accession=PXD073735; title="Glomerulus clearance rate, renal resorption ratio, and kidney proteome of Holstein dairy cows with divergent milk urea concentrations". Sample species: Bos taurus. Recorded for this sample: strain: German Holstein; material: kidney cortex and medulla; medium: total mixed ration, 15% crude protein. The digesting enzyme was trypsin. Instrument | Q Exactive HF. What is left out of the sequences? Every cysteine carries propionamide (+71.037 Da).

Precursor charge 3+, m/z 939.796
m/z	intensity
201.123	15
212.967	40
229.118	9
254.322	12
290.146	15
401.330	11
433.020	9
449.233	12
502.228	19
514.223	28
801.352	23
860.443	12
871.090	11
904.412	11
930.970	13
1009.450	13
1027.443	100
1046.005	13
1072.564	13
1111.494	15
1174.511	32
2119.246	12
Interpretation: EVLSGFQVVLEDTLLFPEGGGQPDDR
Posterior probability: 90%
Modifications: none | Molecular formula: C125H193N31O43 | Monoisotopic mass: 2816.3869 Da | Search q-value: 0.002 | Measured neutral mass: 2816.366 Da | Stretches of unproven order: E1-V2, L3-V8, V9-L15, P17-E18, G19-Q22, P23-D24, D25-R26
Assigned peaks: 1027.44 y10 | 1174.51 y11 | 514.22 y10++ | 801.35 y8 | 502.23 y4 | 290.15 y2 | 201.12 a2 | 860.44 b8 | 229.12 b2